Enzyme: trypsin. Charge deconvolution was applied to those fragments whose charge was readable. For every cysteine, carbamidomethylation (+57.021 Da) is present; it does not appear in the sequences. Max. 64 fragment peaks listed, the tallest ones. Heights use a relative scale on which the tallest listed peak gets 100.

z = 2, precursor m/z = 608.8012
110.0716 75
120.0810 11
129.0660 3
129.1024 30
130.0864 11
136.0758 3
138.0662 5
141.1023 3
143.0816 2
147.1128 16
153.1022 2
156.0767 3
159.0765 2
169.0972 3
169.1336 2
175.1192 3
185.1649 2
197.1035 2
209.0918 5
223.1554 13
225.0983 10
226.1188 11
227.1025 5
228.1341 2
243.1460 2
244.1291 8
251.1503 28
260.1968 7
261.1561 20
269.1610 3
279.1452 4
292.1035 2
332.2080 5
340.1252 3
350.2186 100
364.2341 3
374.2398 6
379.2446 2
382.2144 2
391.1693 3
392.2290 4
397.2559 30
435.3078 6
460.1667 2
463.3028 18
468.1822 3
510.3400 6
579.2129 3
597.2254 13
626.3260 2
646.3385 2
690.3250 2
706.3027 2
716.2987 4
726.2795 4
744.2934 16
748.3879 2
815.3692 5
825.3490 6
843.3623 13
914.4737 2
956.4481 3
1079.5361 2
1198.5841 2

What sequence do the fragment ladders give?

Neutral mass 1215.588 Da (precursor m/z 608.8012, 2+).

Here is the y series, read from the C-terminus and starting from water plus a proton (19.018):
y1 147.1128: +128.0950 = K
y2 261.1561: +114.0433 = N
y3 374.2398: +113.0837 = L/I
y(n) 1079.5361: +705.2963 = an unassigned stretch
Remainder from the last y ion to MH+: 137.06 = H

b series read N-terminus first; origin at a proton (1.007):
b2 225.0983: +224.0910 = a mass that would fit H + S
b3 340.1252: +115.0269 = D
b4 468.1822: +128.0570 = Q
b5 597.2254: +129.0432 = E
b6 744.2934: +147.0680 = F
b7 843.3623: +99.0689 = V
b8 956.4481: +113.0858 = L/I
End of the b ladder to MH+ - H2O: 242.14 = a mass that would fit E + L/I, or K + N

Across the two ladders, b 225.0983 to the complement of y 1079.5361: 87.03 = S

Peptide match HSDQEFVINK; calc. mass 1215.588 Da. The steps do not tell L from I, so the letters chosen there are not shown by the ladders.

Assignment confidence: 0.99
Assignments:
y1 147.1128
y2 261.1561
y3 374.2398
y9 1079.5361
b2 225.0983
b3 340.1252
b4 468.1822
b5 597.2254
b6 744.2934
b7 843.3623
b8 956.4481
y1-H2O 129.1024
y1-NH3 130.0864
y2-H2O 243.1460
y2-NH3 244.1291
b5-H2O 579.2129
b6-H2O 726.2795
b7-H2O 825.3490
a2 197.1035
a6 716.2987
a7 815.3692
internal-SDQE 460.1667
H immonium 110.0716
F immonium 120.0810